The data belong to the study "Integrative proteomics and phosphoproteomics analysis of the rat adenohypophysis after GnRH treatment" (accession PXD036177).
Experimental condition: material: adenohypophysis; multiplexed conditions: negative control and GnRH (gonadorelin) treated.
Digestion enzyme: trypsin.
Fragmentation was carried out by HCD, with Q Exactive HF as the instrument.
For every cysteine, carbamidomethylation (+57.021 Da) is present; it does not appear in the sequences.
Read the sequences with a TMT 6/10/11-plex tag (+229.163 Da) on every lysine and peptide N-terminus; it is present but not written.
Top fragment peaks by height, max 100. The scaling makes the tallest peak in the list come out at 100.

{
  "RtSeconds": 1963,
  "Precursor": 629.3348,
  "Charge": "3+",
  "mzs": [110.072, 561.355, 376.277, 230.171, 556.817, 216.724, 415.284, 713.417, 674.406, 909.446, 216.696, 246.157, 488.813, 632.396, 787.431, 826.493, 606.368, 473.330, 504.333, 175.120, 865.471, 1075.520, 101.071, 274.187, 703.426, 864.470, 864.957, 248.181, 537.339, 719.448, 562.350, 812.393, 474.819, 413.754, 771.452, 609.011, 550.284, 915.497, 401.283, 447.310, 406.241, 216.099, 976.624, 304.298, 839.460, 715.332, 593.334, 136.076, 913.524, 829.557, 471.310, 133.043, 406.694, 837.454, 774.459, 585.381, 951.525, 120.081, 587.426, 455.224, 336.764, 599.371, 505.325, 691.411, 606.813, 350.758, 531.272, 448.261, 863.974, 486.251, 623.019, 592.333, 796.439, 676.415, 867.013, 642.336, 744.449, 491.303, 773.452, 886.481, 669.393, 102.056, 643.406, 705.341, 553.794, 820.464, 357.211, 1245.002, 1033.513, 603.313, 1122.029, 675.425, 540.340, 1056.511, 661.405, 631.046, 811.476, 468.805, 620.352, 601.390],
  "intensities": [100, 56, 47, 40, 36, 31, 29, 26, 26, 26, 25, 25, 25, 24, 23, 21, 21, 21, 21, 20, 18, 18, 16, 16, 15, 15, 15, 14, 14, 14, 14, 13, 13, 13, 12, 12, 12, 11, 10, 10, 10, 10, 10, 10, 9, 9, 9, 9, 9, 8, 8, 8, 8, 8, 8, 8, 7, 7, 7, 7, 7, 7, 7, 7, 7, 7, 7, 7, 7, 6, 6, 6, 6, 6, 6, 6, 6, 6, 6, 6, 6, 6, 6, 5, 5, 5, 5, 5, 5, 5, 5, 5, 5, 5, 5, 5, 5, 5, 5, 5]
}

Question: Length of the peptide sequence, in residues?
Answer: It has 14 residues.

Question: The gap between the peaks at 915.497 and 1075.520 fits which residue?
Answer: Between the peaks lies a gap of 160.023, matching cysteine (C) with carbamidomethylation, for which the residue mass is 160.031.

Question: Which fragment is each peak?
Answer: 110.07: imm H, 230.17: whole tag, 674.41: b4, 787.43: y7, 175.12: y1, 1075.52: y9, 101.07: imm Q, 274.19: y2, 550.28: b7++, 915.50: y8, 406.24: b5++, 133.04: imm C(cam), 486.25: b6++, 642.34: b9++, 102.06: imm E, 603.31: y5, 811.48: b5

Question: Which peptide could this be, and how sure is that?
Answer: TMVLHCQLAAEEVR
Probability correct: 0.99
Looks chimeric with: QLQNISQAAAAGGAK/3 at m/z 629.37, with 376.28: y1, 447.31: y2, 471.31: b2, 504.33: y3, 561.36: y4, 599.37: b3, 632.40: y5, 703.43: y6, 713.42: b4, 826.49: b5